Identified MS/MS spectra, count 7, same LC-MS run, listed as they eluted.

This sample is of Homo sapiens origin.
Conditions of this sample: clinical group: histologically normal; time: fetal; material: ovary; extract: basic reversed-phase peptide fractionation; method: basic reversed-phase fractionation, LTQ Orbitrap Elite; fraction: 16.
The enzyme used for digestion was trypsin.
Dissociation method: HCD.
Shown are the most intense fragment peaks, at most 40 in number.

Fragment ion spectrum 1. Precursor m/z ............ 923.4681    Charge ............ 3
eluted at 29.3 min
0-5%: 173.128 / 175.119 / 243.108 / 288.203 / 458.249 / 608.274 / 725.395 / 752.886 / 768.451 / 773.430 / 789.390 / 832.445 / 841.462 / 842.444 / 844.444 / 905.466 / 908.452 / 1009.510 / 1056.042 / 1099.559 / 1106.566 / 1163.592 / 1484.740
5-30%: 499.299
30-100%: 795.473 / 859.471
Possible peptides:
#1 SINQQSGAHVELQRNPPPNSDPNLR: fairly high, 90%
Bonds covered: 9 of 24
Assigned peaks: 173.13 = a2, 175.12 = y1, 288.20 = y2, 499.30 = y4, 752.89 = y13(2+), 1009.51 = y9, 1056.04 = y19(2+), 1099.56 = y20(2+), 1106.57 = y10, 1163.59 = y21(2+)

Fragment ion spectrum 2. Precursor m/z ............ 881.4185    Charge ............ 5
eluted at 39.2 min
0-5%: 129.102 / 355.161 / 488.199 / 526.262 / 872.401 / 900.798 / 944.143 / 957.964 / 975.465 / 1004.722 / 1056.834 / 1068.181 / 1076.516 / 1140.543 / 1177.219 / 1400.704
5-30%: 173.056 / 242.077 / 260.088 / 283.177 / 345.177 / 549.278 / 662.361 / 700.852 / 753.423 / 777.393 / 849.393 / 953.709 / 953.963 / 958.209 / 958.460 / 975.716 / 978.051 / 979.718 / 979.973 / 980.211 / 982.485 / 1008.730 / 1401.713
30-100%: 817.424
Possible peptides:
#1 N[Deamidated]GSLDSPGKQDTEEDEEEDEKDKGKLKPNLGNGADLPNYR: fairly high, 90%
Bonds covered: 11 of 39
Assigned peaks: 173.06 = b2, 242.08 = b3-H2O, 260.09 = b3, 283.18 = int PGK, 355.16 = b4-H2O, 488.20 = b5, 526.26 = int PGKQD, 549.28 = y4, 662.36 = y5, 700.85 = y13(2+), 777.39 = y6, 900.80 = y24(3+), 978.05 = y18(2+), 1068.18 = y28(3+), 1076.52 = y10, 1400.70 = y13, 1401.71 = y13 M+1

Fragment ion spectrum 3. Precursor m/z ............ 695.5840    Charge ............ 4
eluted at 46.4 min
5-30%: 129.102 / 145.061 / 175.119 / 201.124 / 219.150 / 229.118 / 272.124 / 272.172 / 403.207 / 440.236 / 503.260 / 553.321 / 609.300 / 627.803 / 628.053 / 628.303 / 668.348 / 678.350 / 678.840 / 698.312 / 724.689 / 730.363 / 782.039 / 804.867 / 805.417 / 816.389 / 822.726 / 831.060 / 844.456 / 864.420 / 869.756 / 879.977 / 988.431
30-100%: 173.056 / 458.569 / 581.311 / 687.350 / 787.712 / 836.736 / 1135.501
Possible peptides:
#1 [Carbamyl]-EVFGDTLNESRDPDRPPERYTSR: fairly high, 90%
Bonds covered: 9 of 22
Assigned peaks: 145.06 = a1, 173.06 = b1, 175.12 = y1, 272.12 = b2, 458.57 = y11(3+), 503.26 = y8(2+), 581.31 = y9(2+), 627.80 = y21(4+), 628.05 = y21(4+) M+1, 628.30 = y21(4+) M+2, 678.35 = y11-H2O(2+), 678.84 = y11-NH3(2+), 687.35 = y11(2+), 730.36 = y18(3+), 787.71 = y20(3+), 836.74 = y21(3+), 869.76 = y22(3+), 1135.50 = b10

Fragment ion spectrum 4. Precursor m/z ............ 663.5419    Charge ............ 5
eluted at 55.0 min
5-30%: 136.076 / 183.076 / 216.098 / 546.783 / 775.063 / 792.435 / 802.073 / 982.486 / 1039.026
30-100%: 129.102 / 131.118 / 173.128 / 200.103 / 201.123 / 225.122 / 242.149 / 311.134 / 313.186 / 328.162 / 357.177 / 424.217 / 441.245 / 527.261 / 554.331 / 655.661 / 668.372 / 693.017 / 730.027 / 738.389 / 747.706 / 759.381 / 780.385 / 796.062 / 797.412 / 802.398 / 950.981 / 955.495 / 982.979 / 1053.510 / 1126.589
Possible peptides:
#1 LQAQLNELQAQLSQKEQAAEHYKLQM[Oxidation]EK: fairly high, 90%
Bonds covered: 13 of 27
Assigned peaks: 129.10 = y1-H2O, 136.08 = immonium Y, 173.13 = int LS-CO, 200.10 = int QA, 201.12 = int LS, 216.10 = int SQ, 225.12 = b2-NH3, 242.15 = b2, 313.19 = b3, 328.16 = int QAQ, 357.18 = int LNE, 424.22 = b4-NH3, 441.25 = b4, 546.78 = y8(2+), 554.33 = b5, 668.37 = b6, 693.02 = y17(3+), 759.38 = y19(3+), 780.39 = b7-NH3, 792.44 = y6, 797.41 = b7, 802.07 = y20(3+), 955.50 = y7, 982.49 = y16(2+), 1039.03 = y17(2+)

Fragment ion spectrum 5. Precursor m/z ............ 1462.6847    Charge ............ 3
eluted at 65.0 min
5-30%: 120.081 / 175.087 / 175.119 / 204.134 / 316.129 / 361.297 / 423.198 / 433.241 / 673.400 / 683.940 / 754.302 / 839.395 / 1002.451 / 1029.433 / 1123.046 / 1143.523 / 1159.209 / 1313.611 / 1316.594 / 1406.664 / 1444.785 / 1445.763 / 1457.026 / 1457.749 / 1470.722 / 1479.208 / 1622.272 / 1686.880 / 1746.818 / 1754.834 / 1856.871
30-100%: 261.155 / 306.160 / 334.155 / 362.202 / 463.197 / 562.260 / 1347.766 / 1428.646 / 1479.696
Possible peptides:
#1 FWEVISDEHGIDPTGTYHGDSDLQLDRISVYYNEATGGK as its M+1 isotope: fairly high, 85%
Bonds covered: 14 of 38
Assigned peaks: 120.08 = immonium F, 204.13 = y2, 261.16 = y3, 306.16 = a2, 316.13 = int WE, 334.16 = b2, 362.20 = y4, 423.20 = int HGID, 433.24 = y5, 463.20 = b3, 562.26 = b4, 839.40 = y8, 1002.45 = y9, 1143.52 = b9, 1313.61 = b11, 1428.65 = b12, 1457.75 = y13, 1479.21 = y27(2+), 1754.83 = y32(2+)

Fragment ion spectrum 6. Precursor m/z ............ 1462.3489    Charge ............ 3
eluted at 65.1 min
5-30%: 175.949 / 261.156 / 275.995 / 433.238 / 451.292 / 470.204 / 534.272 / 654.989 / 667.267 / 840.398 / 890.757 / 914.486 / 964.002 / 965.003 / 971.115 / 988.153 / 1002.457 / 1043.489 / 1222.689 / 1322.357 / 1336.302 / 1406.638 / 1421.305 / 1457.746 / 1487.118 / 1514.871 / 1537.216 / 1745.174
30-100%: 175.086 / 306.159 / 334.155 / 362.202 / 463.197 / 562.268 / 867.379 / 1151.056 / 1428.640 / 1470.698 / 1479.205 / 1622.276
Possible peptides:
#1 FWEVISDEHGIDPTGTYHGDSDLQLDRISVYYNEATGGK: fairly high, 90%
Bonds covered: 11 of 38
Assigned peaks: 261.16 = y3, 306.16 = a2, 334.16 = b2, 362.20 = y4, 433.24 = y5, 463.20 = b3, 534.27 = a4, 562.27 = b4, 964.00 = y17(2+), 1002.46 = y9, 1151.06 = y21(2+), 1428.64 = b12, 1457.75 = y13, 1470.70 = y27-NH3(2+), 1479.21 = y27(2+)

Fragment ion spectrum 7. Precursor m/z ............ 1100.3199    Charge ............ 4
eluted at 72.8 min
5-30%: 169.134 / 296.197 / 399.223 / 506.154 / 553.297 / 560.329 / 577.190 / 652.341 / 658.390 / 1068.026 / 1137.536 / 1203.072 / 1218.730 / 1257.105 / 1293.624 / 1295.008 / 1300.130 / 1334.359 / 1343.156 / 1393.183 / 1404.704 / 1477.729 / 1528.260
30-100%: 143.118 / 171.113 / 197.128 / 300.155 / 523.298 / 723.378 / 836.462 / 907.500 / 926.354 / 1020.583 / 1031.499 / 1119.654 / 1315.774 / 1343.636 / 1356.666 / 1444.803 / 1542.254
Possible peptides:
#1 GLEVTAYSPLGSSDRAWRDPDEPVLLEEPVVLALAEKYGR: fairly high, 90%
Bonds covered: 17 of 39
Assigned peaks: 143.12 = a2, 169.13 = int PV-CO, 171.11 = b2, 197.13 = int PV, 296.20 = int PVV, 300.16 = b3, 399.22 = b4, 523.30 = y4, 553.30 = b6-H2O, 560.33 = y10(2+), 652.34 = y5, 658.39 = y12(2+), 723.38 = y6, 836.46 = y7, 907.50 = y8, 1020.58 = y9, 1031.50 = b19(2+), 1119.65 = y10, 1137.54 = b21(2+), 1218.73 = y11, 1300.13 = b24(2+), 1315.77 = y12, 1356.67 = b25(2+), 1404.70 = b26-NH3(2+), 1444.80 = y13, 1477.73 = b27(2+), 1542.25 = b28(2+)